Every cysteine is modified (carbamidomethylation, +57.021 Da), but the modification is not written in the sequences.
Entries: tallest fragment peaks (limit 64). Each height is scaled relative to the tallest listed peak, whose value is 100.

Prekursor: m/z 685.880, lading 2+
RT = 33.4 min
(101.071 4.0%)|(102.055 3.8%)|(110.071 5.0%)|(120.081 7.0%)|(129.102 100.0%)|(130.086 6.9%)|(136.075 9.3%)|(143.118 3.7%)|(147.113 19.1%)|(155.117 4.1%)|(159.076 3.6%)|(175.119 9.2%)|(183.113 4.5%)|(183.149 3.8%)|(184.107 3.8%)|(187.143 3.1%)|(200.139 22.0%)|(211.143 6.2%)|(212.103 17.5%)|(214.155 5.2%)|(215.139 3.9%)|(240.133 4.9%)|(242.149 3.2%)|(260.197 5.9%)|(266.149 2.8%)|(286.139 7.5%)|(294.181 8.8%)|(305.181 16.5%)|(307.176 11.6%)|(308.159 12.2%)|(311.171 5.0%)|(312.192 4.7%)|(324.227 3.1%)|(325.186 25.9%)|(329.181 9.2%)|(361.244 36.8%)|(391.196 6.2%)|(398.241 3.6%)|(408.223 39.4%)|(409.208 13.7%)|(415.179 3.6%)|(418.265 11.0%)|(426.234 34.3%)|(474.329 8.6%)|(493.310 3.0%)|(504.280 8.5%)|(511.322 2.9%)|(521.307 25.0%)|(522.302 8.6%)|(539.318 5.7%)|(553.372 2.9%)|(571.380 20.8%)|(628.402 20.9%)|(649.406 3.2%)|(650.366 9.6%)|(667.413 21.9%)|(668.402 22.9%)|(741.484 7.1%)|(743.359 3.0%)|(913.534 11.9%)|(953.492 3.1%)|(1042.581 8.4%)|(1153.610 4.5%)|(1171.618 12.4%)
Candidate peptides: {"AKEEGDLPLIGTK": "firm"}
Modifications: none; Share of listed intensity explained: 40%; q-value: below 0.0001; Protein's organism: Phaeodactylum tricornutum; Stretches of unproven order: G5-D6, P8-L9, G11-T12
Annotated peaks:
(101.071 4.0%) [unknown]|(102.055 3.8%) [imm E]|(110.071 5.0%) [unknown]|(120.081 7.0%) [unknown]|(129.102 100.0%) [y1-H2O+]|(130.086 6.9%) [y1-NH3+]|(136.075 9.3%) [unknown]|(143.118 3.7%) [unknown]|(147.113 19.1%) [y1+]|(155.117 4.1%) [unknown]|(159.076 3.6%) [unknown]|(175.119 9.2%) [unknown]|(183.113 4.5%) [b2-NH3+]|(183.149 3.8%) [unknown]|(184.107 3.8%) [unknown]|(187.143 3.1%) [unknown]|(200.139 22.0%) [b2+]|(211.143 6.2%) [unknown]|(212.103 17.5%) [unknown]|(214.155 5.2%) [unknown]|(215.139 3.9%) [unknown]|(240.133 4.9%) [unknown]|(242.149 3.2%) [unknown]|(260.197 5.9%) [unknown]|(266.149 2.8%) [unknown]|(286.139 7.5%) [int. GDL]|(294.181 8.8%) [unknown]|(305.181 16.5%) [y3+]|(307.176 11.6%) [unknown]|(308.159 12.2%) [unknown]|(311.171 5.0%) [b3-H2O+]|(312.192 4.7%) [unknown]|(324.227 3.1%) [int. LPL]|(325.186 25.9%) [unknown]|(329.181 9.2%) [b3+]|(361.244 36.8%) [unknown]|(391.196 6.2%) [unknown]|(398.241 3.6%) [unknown]|(408.223 39.4%) [unknown]|(409.208 13.7%) [unknown]|(415.179 3.6%) [int. EGDL]|(418.265 11.0%) [y4+]|(426.234 34.3%) [unknown]|(474.329 8.6%) [unknown]|(493.310 3.0%) [unknown]|(504.280 8.5%) [unknown]|(511.322 2.9%) [unknown]|(521.307 25.0%) [unknown]|(522.302 8.6%) [unknown]|(539.318 5.7%) [unknown]|(553.372 2.9%) [unknown]|(571.380 20.8%) [unknown]|(628.402 20.9%) [y6+]|(649.406 3.2%) [unknown]|(650.366 9.6%) [y12++]|(667.413 21.9%) [unknown]|(668.402 22.9%) [unknown]|(741.484 7.1%) [y7+]|(743.359 3.0%) [b7+]|(913.534 11.9%) [y9+]|(953.492 3.1%) [b9+]|(1042.581 8.4%) [y10+]|(1153.610 4.5%) [y11-H2O+]|(1171.618 12.4%) [y11+]

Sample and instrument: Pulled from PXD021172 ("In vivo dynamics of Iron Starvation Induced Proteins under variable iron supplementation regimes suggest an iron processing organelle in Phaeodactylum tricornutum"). Biological source: Phaeodactylum tricornutum. Conditions of this sample: material: cells. The digestion used trypsin. The spectra were recorded on Q Exactive Plus.